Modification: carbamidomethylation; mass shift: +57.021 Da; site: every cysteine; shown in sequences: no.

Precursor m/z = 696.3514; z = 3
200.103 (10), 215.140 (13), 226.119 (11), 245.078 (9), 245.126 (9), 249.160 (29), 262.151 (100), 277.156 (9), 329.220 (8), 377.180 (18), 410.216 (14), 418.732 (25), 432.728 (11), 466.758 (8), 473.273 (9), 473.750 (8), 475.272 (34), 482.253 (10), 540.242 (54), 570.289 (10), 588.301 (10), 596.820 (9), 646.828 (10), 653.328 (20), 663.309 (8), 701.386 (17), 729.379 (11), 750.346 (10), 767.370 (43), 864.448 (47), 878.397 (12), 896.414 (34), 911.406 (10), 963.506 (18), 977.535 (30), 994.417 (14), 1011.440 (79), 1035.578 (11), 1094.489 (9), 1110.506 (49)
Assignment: KTDKDIYIVDENIYDSR (0.99)
Molecular formula: C91H143N23O33; Precursor error: +5.0 ppm; Explained intensity: 73%; Backbone bonds with an ion: 12 of 16; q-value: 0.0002; From protein: Basic juvenile hormone-suppressible protein 2-like (LOC113516016, A0A6J1WMG8); Order not fixed by the main ion series: K1-K4, S16-R17
Explained peaks: 262.151 y2 | 377.180 y3 | 540.242 y4 | 653.328 y5 | 767.370 y6 | 896.414 y7 | 1011.440 y8 | 1110.506 y9 | 473.273 b4 | 588.301 b5 | 701.386 b6 | 864.448 b7 | 432.728 b7++ | 977.535 b8 | 245.126 y2-NH3 | 750.346 y6-NH3 | 878.397 y7-H2O | 994.417 y8-NH3 | 570.289 b5-H2O | 245.078 internal DE | 249.160 internal IY-CO | 277.156 internal IY

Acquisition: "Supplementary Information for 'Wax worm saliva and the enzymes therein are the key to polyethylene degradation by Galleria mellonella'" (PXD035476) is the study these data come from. The sample under study is from Galleria mellonella. Experimental condition: material: saliva; time: larva; medium: beeswax. Protease for the digest: trypsin. Measured on Q Exactive HF.